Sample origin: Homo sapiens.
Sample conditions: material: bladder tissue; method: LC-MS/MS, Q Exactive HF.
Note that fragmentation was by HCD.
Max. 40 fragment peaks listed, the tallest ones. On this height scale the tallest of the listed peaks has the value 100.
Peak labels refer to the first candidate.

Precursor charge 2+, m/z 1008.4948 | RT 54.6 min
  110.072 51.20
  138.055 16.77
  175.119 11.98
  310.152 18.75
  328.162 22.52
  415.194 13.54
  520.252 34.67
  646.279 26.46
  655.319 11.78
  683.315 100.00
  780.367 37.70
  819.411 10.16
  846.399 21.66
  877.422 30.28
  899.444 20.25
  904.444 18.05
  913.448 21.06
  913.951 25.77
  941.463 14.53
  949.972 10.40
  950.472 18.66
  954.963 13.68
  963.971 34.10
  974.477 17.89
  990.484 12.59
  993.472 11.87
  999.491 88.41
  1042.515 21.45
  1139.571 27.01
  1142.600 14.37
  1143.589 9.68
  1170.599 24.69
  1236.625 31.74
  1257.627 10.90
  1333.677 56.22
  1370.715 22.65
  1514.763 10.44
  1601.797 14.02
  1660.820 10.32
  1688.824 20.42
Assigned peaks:
m/z 110.072: imm. H
m/z 310.152: y3-H2O
m/z 328.162: y3
m/z 415.194: y4
m/z 520.252: b4
m/z 646.279: y7
m/z 655.319: a5
m/z 683.315: b5
m/z 780.367: b6
m/z 846.399: y9
m/z 877.422: b7
m/z 904.444: b17-H2O(2+)
m/z 913.448: b17(2+)
m/z 913.951: b17(2+) iso1
m/z 954.963: b18-H2O(2+)
m/z 963.971: b18(2+)
m/z 974.477: b8
m/z 999.491: prec-H2O(2+)
m/z 1042.515: y11
m/z 1139.571: y12
m/z 1142.600: a10
m/z 1170.599: b10
m/z 1236.625: y13
m/z 1257.627: b11
m/z 1333.677: y14
m/z 1370.715: b12
m/z 1514.763: b14
m/z 1601.797: b15
m/z 1688.824: b16
Leading candidate: SRFEYPPPPVSLGSSSHTA
Match confidence: very strong
Formula: C90H134N24O29 | Theoretical neutral mass: 2014.9749 Da | Error: +0.1 ppm | Backbone bonds with an ion: 13 of 18 | Protein: Probable E3 ubiquitin-protein ligase IRF2BPL (IRF2BPL, Q9H1B7) | Residues: 169-187 | Species: Homo sapiens | Order taken from the database: S1-E4, P9-V10, G13-S14